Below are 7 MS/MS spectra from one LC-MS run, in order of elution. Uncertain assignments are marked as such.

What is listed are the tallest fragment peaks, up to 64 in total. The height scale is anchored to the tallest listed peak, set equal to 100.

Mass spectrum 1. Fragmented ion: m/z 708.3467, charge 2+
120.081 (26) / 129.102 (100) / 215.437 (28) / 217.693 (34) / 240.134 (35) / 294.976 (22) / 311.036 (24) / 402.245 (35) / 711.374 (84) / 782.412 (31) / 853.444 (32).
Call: EKSSMAAPPDNLR (0.85)
Assigned peaks: 240.134 [b_2-H2O] | 402.245 [y_3] | 711.374 [y_6] | 782.412 [y_7] | 853.444 [y_8]

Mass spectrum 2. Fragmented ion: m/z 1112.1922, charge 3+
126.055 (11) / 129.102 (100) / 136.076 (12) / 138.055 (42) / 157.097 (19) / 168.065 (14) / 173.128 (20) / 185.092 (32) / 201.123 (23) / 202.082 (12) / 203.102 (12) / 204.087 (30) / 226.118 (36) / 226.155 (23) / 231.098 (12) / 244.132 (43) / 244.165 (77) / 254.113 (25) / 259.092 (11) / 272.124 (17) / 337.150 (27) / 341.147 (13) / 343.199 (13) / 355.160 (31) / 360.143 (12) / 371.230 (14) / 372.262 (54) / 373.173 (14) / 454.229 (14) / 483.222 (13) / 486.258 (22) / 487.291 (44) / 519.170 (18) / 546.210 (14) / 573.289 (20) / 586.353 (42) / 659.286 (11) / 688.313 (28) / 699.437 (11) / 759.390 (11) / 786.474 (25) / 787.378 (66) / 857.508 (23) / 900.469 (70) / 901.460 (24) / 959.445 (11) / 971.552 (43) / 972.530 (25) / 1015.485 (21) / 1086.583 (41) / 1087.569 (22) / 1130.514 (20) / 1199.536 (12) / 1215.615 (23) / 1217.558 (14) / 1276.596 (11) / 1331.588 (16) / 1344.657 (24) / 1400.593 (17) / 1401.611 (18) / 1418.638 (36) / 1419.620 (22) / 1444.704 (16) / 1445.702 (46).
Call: KLEDSDVIDDSNSPSSTVTEEN[Deamidated]NASIVDKPK (0.70); or KLEDSDVIDDSNSPSSTVTEENN[Deamidated]ASIVDKPK (0.25)
Assigned peaks for the leading candidate: 129.102 [y_1-H2O] | 157.097 [internal-SP-CO] | 173.128 [internal-TV-CO] | 185.092 [internal-SP] | 201.123 [internal-TV] | 202.082 [internal-SN] | 203.102 [internal-TE-CO] | 226.155 [y_2-H2O] | 231.098 [internal-TE] | 244.165 [y_2] | 254.113 [internal-SPS-H2O] | 259.092 [internal-EE] | 272.124 [internal-SPS] | 343.199 [internal-VDK] | 371.230 [b_3] | 372.262 [y_3] | 373.173 [internal-PSST] | 486.258 [b_4] | 487.291 [y_4] | 573.289 [b_5] | 586.353 [y_5] | 688.313 [b_6] | 699.437 [y_6] | 759.390 [a_7] | 786.474 [y_7] | 787.378 [b_7] | 857.508 [y_8] | 900.469 [b_8] | 901.460 [y_17-H2O²⁺] | 971.552 [y_9] | 1015.485 [b_9] | 1086.583 [y_10] | 1130.514 [b_10] | 1199.536 [b_11-H2O] | 1215.615 [y_11] | 1217.558 [b_11] | 1331.588 [b_12] | 1344.657 [y_12] | 1400.593 [b_13-H2O] | 1401.611 [b_13-NH3] | 1418.638 [b_13] | 1445.702 [y_13]

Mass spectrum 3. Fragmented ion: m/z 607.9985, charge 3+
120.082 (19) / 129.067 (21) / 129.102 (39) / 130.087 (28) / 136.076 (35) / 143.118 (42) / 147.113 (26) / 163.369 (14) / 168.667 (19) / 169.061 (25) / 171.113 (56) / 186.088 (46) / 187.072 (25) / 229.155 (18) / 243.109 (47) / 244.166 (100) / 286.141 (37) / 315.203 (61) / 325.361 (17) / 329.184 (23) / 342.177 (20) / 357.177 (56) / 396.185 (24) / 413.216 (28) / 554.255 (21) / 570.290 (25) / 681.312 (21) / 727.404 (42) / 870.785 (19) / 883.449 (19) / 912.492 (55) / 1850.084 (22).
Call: VADAVNAGVLGQANQVAPK (0.99)
Assigned peaks: 129.067 [internal-AG] | 129.102 [y_1-H2O] | 130.087 [y_1-NH3] | 143.118 [a_2] | 147.113 [y_1] | 171.113 [b_2] | 186.088 [internal-NA] | 187.072 [internal-AD] | 243.109 [internal-NQ] | 244.166 [y_2] | 286.141 [b_3] | 315.203 [y_3] | 329.184 [a_4] | 342.177 [internal-NQV] | 357.177 [b_4] | 413.216 [internal-ANQV] | 570.290 [b_6] | 912.492 [y_9]

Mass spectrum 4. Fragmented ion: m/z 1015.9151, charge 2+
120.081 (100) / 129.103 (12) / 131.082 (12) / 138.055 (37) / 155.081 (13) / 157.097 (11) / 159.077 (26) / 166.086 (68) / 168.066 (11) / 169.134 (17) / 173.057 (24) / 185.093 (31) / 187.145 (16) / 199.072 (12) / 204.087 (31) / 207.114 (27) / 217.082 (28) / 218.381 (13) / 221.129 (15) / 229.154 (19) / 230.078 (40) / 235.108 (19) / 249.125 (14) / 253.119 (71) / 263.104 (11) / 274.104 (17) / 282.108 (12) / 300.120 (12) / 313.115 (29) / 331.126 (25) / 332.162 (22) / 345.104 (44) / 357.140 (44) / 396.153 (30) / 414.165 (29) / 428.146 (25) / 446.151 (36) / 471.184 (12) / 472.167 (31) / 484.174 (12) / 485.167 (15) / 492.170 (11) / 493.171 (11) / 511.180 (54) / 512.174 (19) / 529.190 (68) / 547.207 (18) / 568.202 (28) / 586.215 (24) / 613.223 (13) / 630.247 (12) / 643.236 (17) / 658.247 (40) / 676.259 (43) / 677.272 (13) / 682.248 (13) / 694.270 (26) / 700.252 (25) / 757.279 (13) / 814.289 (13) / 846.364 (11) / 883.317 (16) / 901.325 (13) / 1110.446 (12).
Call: DGGDTTFIGGPSGDDGGNSASF (0.90)
Assigned peaks: 120.081 [F immonium] | 166.086 [y_1] | 173.057 [b_2] | 230.078 [b_3] | 235.108 [y_2-H2O] | 253.119 [y_2] | 274.104 [internal-GDT] | 331.126 [internal-GGDT] | 345.104 [b_4] | 357.140 [internal-PSGD] | 428.146 [b_5-H2O] | 446.151 [b_5] | 472.167 [internal-PSGDD] | 529.190 [b_6-H2O] | 547.207 [b_6] | 676.259 [b_7-H2O] | 694.270 [b_7] | 846.364 [b_9-H2O] | 1110.446 [y_12]

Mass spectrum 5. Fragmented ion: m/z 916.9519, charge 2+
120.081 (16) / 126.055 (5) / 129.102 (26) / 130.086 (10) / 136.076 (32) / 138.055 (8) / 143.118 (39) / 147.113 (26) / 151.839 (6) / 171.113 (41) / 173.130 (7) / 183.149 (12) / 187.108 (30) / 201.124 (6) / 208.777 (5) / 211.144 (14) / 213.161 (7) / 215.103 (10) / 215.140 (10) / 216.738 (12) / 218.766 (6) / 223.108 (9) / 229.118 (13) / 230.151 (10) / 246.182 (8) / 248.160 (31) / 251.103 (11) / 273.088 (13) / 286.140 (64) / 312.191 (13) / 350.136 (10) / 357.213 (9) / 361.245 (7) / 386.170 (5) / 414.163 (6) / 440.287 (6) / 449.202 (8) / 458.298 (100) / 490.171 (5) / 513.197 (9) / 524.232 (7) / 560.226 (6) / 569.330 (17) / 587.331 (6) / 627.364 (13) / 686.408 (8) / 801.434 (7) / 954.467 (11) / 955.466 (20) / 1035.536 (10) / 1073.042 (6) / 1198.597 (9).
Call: GLDVSYYSFDVEPLTK (0.99)
Assigned peaks: 120.081 [F immonium] | 129.102 [y_1-H2O] | 130.086 [y_1-NH3] | 136.076 [Y immonium] | 143.118 [a_2] | 147.113 [y_1] | 171.113 [b_2] | 183.149 [internal-PL-CO] | 187.108 [internal-VS] | 201.124 [internal-LD-CO] | 211.144 [internal-PL] | 215.103 [internal-DV] | 215.140 [internal-LT] | 223.108 [internal-SY-CO] | 229.118 [internal-LD] | 230.151 [y_2-H2O] | 248.160 [y_2] | 251.103 [internal-SY] | 286.140 [b_3] | 312.191 [internal-PLT] | 350.136 [internal-SFD] | 361.245 [y_3] | 414.163 [internal-SYY] | 440.287 [y_4-H2O] | 449.202 [internal-SFDV] | 458.298 [y_4] | 513.197 [internal-YSFD] | 569.330 [y_5-H2O] | 686.408 [y_6] | 801.434 [y_7] | 1035.536 [y_9] | 1198.597 [y_10]

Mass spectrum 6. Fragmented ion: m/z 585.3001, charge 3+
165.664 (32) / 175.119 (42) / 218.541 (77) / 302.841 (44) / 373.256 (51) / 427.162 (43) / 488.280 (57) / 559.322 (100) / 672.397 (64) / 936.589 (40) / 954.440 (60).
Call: AGLRDYYDQIADVVR (0.90)
Assigned peaks: 175.119 [y_1] | 373.256 [y_3] | 488.280 [y_4] | 559.322 [y_5] | 672.397 [y_6] | 954.440 [b_8]

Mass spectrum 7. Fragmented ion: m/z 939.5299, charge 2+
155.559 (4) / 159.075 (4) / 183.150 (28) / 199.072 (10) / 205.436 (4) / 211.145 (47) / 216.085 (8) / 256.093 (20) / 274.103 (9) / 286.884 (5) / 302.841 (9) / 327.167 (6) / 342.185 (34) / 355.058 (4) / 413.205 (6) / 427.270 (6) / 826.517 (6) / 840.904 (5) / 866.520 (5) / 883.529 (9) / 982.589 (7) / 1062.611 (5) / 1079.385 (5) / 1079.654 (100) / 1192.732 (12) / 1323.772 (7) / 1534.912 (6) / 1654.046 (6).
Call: DTGAPIMIPVGPATLGRIV (0.90)
Assigned peaks: 159.075 [internal-TG] | 183.150 [internal-PI-CO] | 199.072 [b_2-H2O] | 211.145 [internal-PI] | 256.093 [b_3-H2O] | 274.103 [b_3] | 342.185 [internal-PIM] | 427.270 [y_4-NH3] | 826.517 [y_8] | 866.520 [y_9-NH3] | 883.529 [y_9] | 982.589 [y_10] | 1062.611 [y_11-NH3] | 1079.654 [y_11] | 1192.732 [y_12] | 1323.772 [y_13]

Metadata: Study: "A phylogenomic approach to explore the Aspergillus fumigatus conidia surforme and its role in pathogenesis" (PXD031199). Trypsin shaving of the conidial surface of four Aspergillus species (A. fumigatus, A. fischeri, A. oerlinghausenensis, A. lentulus) in resting and swollen (4 h germinated) conidia. The aim is to find surface proteins unique to A. fumigatus. Three biological replicates per species. The sample: material: conidial surface peptides (trypsin shaving); medium: potato dextrose agar. The proteins underwent trypsin digestion. Mass spectrometer: Q Exactive HF.